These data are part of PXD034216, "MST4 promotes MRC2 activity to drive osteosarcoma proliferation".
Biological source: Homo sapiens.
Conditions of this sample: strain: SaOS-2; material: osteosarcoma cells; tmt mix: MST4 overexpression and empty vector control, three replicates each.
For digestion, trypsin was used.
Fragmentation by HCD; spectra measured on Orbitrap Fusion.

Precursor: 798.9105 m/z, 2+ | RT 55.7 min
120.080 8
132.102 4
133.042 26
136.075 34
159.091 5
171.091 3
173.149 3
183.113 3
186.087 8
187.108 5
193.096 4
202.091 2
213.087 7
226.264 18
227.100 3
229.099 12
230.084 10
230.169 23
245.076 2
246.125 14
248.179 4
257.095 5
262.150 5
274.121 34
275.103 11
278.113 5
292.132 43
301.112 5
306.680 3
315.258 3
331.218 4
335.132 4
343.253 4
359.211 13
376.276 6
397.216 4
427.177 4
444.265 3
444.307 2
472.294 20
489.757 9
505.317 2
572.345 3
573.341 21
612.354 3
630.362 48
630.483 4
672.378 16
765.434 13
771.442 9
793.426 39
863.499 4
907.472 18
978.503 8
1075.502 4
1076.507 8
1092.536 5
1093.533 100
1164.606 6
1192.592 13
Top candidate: (+229.16)-ELTGYNADVIC(+57.02)L
Confidence: 0.99
Mods: a TMT 6/10/11-plex tag on the N-terminus and carbamidomethylation on C11 | Monoisotopic mass: 1595.8068 Da | Precursor mass error: -0.2 ppm | Matched intensity: 71% | Cleavages seen: 11 of 11 | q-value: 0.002 | From protein: 2',5'-phosphodiesterase 12 (PDE12, Q6L8Q7) | Location: 338-349 | Cleavage: one end was not made by the enzyme | Residues whose order the peaks leave open: none
Labelled peaks: 132.102 [y1], 292.132 [y2], 359.211 [b1], 472.294 [b2], 573.341 [b3], 630.362 [b4], 793.426 [b5], 907.472 [b6], 978.503 [b7], 1093.533 [b8], 1192.592 [b9], 274.121 [y2-H2O], 612.354 [b4-H2O], 1076.507 [b8-NH3], 331.218 [a1], 765.434 [a5], 1164.606 [a9], 186.087 [int(NA)], 278.113 [int(YN)], 301.112 [int(NAD)], 335.132 [int(GYN)], 133.042 [imm C(cam)], 136.075 [imm Y], 230.169 [whole tag]